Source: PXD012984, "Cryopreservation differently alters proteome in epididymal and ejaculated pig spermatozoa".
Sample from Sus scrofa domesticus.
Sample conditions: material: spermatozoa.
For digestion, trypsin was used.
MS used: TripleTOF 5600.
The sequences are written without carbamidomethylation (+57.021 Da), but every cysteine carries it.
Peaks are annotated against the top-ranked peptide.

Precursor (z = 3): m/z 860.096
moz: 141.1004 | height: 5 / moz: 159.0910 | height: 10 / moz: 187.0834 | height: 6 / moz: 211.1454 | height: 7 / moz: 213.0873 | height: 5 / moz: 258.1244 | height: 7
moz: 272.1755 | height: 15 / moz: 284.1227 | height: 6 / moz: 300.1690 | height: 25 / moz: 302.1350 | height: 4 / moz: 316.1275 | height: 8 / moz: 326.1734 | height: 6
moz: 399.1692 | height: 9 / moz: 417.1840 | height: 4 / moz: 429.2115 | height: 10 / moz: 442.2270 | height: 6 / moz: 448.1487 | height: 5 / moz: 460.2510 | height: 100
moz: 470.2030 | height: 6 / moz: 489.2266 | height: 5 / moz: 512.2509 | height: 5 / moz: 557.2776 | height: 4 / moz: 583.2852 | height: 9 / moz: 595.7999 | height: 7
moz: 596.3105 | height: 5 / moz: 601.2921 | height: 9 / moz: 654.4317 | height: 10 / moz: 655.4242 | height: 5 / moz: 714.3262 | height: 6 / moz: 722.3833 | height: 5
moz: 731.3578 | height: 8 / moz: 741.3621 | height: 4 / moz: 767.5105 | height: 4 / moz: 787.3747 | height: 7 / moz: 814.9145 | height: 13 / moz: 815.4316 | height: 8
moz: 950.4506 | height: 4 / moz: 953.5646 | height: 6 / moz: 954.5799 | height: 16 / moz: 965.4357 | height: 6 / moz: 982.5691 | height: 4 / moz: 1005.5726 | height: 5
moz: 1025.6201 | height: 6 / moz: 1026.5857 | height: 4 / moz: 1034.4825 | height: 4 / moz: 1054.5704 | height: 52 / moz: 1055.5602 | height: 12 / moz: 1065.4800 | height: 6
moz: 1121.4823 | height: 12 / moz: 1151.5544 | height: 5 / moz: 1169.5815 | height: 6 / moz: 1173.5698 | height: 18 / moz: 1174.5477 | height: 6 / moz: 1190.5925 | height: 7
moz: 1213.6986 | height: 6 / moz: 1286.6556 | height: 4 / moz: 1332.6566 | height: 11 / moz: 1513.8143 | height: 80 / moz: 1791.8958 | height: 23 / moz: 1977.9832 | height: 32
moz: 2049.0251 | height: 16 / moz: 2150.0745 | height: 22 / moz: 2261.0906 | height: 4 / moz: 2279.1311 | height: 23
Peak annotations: 460.25 y4, 1190.59 y10, 595.80 y10 2+, 1513.81 y13 +PII, 814.91 y14 2+ +D, 1791.90 y15 +Y, 1977.98 y16 +W, 2049.03 y17 +A, 2150.07 y18 +T, 2279.13 y19 +E, 300.17 b2 +LW, 429.21 b3 +E, 601.29 b5 +TA, 787.37 b6 +W, 950.45 b7 +Y, 1065.48 b8 +D, 557.28 y5-H2O, 1173.57 y10-NH3, 1286.66 y11-NH3, 2261.09 y19-H2O, 512.25 b4-H2O, 583.29 b5-H2O, 272.18 a2, 211.15 internal PI, 213.09 internal DP, 258.12 internal AW, 284.12 internal ETA-H2O, 302.14 internal ETA, 316.13 internal WE, 326.17 internal DPI, 159.09 imm. W
First choice: LWETAWYDPIIPAQYRDPSTR
P(correct): 90%
Monoisotopic mass: 2577.2652 Da | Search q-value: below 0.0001 | Protein: Tektin bundle interacting protein 1 (A0A8D0M0G6) | Taxon: Sus scrofa | Observed mass: 2577.266 Da | Stretches of unproven order: L1-W2, P9-I11, P12-D17, P18-R21